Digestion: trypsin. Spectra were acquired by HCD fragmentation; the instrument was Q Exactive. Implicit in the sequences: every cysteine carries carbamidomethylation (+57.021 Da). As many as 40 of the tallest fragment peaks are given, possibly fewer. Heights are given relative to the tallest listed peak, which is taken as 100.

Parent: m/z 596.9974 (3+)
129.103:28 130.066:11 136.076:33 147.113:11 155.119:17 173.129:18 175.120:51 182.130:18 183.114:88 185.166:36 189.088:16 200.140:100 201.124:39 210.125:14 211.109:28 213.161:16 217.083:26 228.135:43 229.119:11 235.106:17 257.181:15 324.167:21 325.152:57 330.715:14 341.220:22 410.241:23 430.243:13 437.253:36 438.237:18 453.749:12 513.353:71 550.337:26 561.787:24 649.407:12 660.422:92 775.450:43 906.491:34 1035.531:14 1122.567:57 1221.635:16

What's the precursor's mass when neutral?
The calculation (m/z − 1.00728) × 3 returns 1787.970 Da.

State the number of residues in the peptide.
The peptide has 15 residues.

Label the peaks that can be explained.
175.120 y1 | 185.166 internal LV-CO | 189.088 internal SE-CO | 200.140 a2 | 210.125 b2-H2O | 211.109 b2-NH3 | 213.161 internal LV | 217.083 internal SE | 228.135 b2 | 257.181 y4 2+ | 324.167 b3-H2O | 325.152 b3-NH3 | 330.715 y5 2+ | 341.220 internal NIL | 437.253 b4-H2O | 438.237 b4-NH3 | 453.749 y7 2+ | 513.353 y4 | 550.337 b5-H2O | 561.787 y9 2+ | 649.407 b6-H2O | 660.422 y5 | 775.450 y6 | 906.491 y7 | 1035.531 y8 | 1122.567 y9 | 1221.635 y10

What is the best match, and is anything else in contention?
1) QVNILVSEMDFPLKR: very strong

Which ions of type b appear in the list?
b2.

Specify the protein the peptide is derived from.
Corrinoid/iron-sulfur protein small subunit (acsD, Q1PYX6, Kuenenia stuttgartiensis), residues 196 to 210.

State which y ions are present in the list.
y1, y4, y5, y6, y7, y8, y9 and y10.